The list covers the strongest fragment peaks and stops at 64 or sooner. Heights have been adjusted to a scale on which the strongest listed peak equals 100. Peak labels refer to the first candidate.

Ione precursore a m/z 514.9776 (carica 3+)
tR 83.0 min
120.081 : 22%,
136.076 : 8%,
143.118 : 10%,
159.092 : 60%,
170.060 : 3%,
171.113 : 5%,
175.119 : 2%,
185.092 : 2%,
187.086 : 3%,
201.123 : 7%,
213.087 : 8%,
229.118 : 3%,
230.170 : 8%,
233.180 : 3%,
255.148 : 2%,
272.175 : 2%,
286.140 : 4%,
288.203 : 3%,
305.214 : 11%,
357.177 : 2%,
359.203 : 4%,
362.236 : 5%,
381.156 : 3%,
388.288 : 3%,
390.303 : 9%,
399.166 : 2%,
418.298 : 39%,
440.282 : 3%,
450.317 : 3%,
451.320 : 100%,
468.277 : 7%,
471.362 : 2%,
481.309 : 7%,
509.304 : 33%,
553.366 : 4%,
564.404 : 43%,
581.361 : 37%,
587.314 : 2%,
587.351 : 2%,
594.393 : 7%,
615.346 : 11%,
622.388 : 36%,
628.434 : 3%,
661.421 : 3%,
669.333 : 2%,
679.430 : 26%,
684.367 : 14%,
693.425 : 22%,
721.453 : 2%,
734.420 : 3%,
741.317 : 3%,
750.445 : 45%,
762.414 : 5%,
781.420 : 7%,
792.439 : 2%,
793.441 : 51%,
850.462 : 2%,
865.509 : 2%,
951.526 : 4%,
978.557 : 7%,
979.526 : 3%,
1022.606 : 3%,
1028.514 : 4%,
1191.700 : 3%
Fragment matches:
451.32 y1
564.40 y2
865.51 y4
418.30 b1
581.36 b2
793.44 b4
979.53 b5
390.30 a1
553.37 a2
951.53 a5
509.30 prec-NH3³⁺
185.09 int(PD-CO)
213.09 int(PD)
399.17 int(PDW)
136.08 immonium Y
159.09 immonium W
305.21 cleaved tag
Potential peptides:
1. [+304.2071]-IYPDWLK[+304.2071]	almost certain, 99%
Precursor mass error: +0.4 ppm; Explained intensity: 56%; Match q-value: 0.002; Observed mass: 1541.911 Da; Stretches of unproven order: none

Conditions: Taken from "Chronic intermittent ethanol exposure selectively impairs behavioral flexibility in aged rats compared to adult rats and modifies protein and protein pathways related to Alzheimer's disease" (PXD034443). Source organism: Rattus norvegicus. Sample conditions: material: hippocampus; time: young adult (8 weeks old at start); tmt mix: ethanol gavage and water gavage rats; fraction: 15. Peptides were produced with trypsin as the protease. Instrument = Q Exactive HF.